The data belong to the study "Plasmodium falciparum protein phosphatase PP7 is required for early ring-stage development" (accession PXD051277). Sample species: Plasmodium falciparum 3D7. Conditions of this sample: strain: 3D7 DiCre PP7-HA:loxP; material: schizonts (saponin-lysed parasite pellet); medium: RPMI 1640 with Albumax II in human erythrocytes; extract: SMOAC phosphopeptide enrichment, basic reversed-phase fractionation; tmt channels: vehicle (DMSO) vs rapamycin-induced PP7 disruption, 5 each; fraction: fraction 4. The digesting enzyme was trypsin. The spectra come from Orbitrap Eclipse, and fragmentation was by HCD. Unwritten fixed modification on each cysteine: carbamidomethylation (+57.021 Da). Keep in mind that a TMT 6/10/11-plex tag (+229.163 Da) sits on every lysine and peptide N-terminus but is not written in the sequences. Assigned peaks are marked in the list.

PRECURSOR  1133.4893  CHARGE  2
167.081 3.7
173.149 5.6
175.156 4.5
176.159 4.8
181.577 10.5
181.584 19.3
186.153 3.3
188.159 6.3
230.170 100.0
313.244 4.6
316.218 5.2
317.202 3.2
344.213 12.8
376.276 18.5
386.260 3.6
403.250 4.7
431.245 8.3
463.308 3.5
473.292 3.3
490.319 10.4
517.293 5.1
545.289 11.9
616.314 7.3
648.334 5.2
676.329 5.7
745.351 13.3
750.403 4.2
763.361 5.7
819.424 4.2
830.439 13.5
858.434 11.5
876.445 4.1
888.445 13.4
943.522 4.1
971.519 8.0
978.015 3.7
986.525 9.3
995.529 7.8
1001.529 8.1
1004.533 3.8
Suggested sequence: unidentified
Precursor neutral mass: 2264.964 Da